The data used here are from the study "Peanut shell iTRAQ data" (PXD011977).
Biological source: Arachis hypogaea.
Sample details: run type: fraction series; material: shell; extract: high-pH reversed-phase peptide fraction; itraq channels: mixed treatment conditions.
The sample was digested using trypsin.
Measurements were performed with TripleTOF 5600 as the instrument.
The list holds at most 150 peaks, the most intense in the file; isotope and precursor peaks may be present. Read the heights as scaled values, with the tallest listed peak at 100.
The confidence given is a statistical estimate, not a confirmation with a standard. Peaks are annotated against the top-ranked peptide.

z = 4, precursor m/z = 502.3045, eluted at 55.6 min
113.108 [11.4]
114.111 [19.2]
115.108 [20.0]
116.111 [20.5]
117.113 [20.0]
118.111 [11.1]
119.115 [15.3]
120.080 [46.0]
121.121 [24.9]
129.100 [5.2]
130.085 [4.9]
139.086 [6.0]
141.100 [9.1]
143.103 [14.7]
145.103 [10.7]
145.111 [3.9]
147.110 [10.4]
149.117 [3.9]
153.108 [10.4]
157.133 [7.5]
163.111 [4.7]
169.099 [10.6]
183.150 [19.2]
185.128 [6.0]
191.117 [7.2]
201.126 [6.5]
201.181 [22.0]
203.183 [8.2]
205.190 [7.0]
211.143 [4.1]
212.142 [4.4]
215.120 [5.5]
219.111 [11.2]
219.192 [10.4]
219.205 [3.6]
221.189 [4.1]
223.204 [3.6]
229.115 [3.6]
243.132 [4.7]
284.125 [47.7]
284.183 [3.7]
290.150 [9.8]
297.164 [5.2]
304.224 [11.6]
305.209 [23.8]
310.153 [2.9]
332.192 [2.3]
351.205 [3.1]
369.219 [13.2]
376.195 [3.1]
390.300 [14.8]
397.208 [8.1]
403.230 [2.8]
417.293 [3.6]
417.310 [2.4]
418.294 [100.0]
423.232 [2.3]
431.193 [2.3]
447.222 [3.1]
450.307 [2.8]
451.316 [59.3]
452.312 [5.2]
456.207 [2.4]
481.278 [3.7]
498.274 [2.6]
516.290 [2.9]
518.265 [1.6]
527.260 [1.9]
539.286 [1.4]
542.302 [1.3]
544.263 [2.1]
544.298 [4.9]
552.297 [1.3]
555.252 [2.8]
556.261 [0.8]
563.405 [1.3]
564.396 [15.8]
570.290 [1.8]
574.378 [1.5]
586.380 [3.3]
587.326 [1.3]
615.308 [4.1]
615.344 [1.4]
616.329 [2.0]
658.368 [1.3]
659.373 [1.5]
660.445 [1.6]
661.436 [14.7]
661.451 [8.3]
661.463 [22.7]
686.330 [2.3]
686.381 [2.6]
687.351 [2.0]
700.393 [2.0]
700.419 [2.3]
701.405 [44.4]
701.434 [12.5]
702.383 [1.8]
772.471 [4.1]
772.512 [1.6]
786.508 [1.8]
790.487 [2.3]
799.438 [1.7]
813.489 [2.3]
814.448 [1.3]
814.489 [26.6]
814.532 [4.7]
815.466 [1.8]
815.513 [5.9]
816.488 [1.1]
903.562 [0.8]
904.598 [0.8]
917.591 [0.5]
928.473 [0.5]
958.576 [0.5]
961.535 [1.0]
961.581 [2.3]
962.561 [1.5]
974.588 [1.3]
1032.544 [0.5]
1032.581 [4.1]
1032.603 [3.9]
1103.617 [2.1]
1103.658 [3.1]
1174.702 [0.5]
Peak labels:
451.316 y1 +K[iTRAQ8plex]
564.396 y2 +I
661.451 y3 +P
790.487 y4 +E
903.562 y5 +L
974.588 y6 +A
418.294 b1 +[iTRAQ8plex]-I
586.380 b3 +PA
701.405 b4 +D
814.489 b5 +I
961.581 b6 +F
1032.603 b7 +A
1103.658 b8 +A
772.471 y4-H2O
1174.702 y8-H2O
702.383 y10-NH3 2+
390.300 a1
786.508 a5
284.125 PAD internal
290.150 FAA internal
332.192 IFA internal
397.208 PADI internal
403.230 IFAA internal
447.222 ADIF internal
615.308 PADIFA internal
305.209 tag ion
113.108 reporter ion
114.111 reporter ion
115.108 reporter ion
116.111 reporter ion
117.113 reporter ion
118.111 reporter ion
119.115 reporter ion
121.121 reporter ion
452.312 y1 isotope
What it could be:
- [iTRAQ8plex]-IPADIFAALEPIK[iTRAQ8plex] (very strong, 99%)
PTMs: an iTRAQ 8-plex tag on the N-terminus and an iTRAQ 8-plex tag on K13; Theoretical neutral mass: 2005.2073 Da; Explained intensity: 54%; Bonds covered: 11 of 12; From protein: Methylenetetrahydrofolate reductase (Ahy_A01g003736, A0A445ETR1); Location: 243-255; Taxon: Arachis hypogaea; Neutral mass: 2005.189 Da; Residues whose order the peaks leave open: P2-A3